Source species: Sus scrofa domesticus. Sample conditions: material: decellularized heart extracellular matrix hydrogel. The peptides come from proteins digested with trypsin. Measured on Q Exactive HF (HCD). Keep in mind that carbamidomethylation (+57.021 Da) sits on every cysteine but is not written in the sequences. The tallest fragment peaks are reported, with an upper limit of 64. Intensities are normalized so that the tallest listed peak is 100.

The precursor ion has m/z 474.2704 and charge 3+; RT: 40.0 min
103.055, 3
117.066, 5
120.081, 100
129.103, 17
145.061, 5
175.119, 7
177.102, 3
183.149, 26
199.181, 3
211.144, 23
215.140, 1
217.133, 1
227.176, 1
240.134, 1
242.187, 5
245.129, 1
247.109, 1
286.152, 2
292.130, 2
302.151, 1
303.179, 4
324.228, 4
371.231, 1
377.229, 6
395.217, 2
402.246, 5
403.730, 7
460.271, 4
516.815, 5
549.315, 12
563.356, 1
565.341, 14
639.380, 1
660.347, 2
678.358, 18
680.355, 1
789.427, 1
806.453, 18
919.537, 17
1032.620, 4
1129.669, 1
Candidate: SGFPLLKEFVQR
Confidence: very high, 99%
Close rivals: -
Modified residues: none | Calculated monoisotopic mass: 1419.7874 Da | Mass error: +1.4 ppm | Share of listed intensity explained: 91% | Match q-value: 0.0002 | Stretches of unproven order: S1-G2
Fragment assignments: [(175.119, "y1"), (303.179, "y2"), (402.246, "y3"), (549.315, "y4"), (678.358, "y5"), (806.453, "y6"), (403.730, "y6++"), (919.537, "y7"), (460.271, "y7++"), (1032.620, "y8"), (516.815, "y8++"), (1129.669, "y9"), (565.341, "y9++"), (377.229, "y9+++"), (145.061, "b2"), (292.130, "b3"), (286.152, "y2-NH3"), (660.347, "y5-H2O"), (789.427, "y6-NH3"), (395.217, "y6-NH3++"), (117.066, "a2"), (183.149, "int PL-CO"), (199.181, "int LL-CO"), (211.144, "int PL"), (217.133, "int FP-CO"), (227.176, "int LL"), (242.187, "int LK"), (245.129, "int FP"), (302.151, "int GFP"), (324.228, "int PLL"), (371.231, "int LKE"), (120.081, "immonium F")]